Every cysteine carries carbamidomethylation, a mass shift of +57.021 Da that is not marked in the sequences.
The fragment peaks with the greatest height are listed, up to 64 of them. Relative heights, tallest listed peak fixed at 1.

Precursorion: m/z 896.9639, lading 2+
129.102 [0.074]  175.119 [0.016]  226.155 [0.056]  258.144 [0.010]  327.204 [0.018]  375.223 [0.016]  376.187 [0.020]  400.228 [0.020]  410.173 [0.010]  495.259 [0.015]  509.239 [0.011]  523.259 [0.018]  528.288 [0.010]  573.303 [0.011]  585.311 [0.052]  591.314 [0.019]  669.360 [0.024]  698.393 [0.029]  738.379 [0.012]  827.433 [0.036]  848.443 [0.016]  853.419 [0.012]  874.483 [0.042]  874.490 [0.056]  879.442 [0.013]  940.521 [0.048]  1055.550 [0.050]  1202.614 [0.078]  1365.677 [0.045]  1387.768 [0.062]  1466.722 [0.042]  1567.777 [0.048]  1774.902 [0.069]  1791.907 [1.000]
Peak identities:
y(1)+ +R	175.119
y(4)+ +PAG	400.228
y(6)+ +GA	528.288
y(7)+ +G	585.311
y(8)+ +I	698.393
y(9)+ +E	827.433
y(10)+ +I	940.521
y(11)+ +D	1055.550
y(12)+ +F	1202.614
y(13)+ +Y	1365.677
y(14)+ +T	1466.722
y(15)+ +T	1567.777
y(16)++ +K	848.443
b(2)+ +PK	226.155
b(3)+ +T	327.204
b(5)+ +TY	591.314
b(6)+ +F	738.379
b(7)+ +D	853.419
b(5)-H2O+	573.303
internal FDI	376.187
Interpretation: PKTTYFDIEIGGAPAGR
Confidence: secure
PTMs: none
Formula: C81H125N21O25
Monoisotopic mass: 1791.9155 Da
Backbone bonds with an ion: 13 of 16
Source protein: Peptidyl-prolyl cis-trans isomerase (NEMVEDRAFT_v1g237586, A7SXN2)
Protein positions: 2-18
Species: Nematostella vectensis
Measured neutral mass: 1791.913 Da

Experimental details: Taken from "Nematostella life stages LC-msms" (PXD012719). The material is from Nematostella vectensis. Proteolysis was carried out with trypsin. Note that the instrument was Q Exactive. Multiply charged fragments may be listed at their singly charged m/z, since the data were charge-deconvoluted.